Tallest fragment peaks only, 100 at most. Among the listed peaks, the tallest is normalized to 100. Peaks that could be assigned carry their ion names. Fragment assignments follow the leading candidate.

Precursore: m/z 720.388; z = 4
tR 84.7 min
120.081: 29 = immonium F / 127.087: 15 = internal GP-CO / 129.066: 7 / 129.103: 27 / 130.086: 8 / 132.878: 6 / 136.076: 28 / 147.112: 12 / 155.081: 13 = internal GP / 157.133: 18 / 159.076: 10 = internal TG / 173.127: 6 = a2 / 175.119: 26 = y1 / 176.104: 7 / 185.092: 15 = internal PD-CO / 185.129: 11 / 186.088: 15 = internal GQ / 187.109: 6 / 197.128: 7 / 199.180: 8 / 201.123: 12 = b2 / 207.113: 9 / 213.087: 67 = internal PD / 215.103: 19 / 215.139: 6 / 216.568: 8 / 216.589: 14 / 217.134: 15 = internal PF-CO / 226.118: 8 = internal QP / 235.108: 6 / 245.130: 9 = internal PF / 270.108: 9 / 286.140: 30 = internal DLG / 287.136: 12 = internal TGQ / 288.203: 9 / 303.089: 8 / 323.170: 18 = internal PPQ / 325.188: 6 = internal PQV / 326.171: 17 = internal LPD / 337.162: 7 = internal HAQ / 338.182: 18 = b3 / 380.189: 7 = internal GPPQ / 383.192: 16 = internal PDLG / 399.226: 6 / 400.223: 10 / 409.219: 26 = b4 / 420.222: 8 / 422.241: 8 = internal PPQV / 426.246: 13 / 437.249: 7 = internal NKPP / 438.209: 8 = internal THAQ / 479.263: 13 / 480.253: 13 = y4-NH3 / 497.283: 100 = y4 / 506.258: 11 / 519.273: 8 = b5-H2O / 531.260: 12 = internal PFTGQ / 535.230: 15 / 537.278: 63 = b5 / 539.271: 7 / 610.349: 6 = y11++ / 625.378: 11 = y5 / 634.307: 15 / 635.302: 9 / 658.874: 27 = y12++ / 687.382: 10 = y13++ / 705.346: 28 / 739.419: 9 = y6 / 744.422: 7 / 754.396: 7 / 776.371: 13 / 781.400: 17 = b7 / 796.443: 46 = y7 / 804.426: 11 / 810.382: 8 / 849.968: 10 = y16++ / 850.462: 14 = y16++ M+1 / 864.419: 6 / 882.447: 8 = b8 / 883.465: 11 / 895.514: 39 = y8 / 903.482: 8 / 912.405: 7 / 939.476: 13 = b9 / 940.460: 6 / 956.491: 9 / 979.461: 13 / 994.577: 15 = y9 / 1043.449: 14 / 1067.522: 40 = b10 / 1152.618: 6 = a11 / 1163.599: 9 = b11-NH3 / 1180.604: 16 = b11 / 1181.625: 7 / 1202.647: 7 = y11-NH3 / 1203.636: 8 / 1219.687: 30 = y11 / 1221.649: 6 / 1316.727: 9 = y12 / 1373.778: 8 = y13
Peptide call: VTHAQPFTGQLPDLGPPQVVGNKPPQR - very strong
Modifications: none | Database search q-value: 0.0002 | Protein match: Acetyl-CoA carboxylase (CUT6, A0A9P8NP38) | Measured neutral mass: 2877.523 Da | Residues the ladder does not order: V1-T2, P6-F7, P12-L14, P17-Q18, P24-Q26

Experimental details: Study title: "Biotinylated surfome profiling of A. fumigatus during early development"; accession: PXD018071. Sample species: Aspergillus fumigatus CEA10. Recorded for this sample: strain: CEA10; extract: SDS buffer extract. The peptides come from proteins digested with trypsin. Data were collected on Q Exactive HF.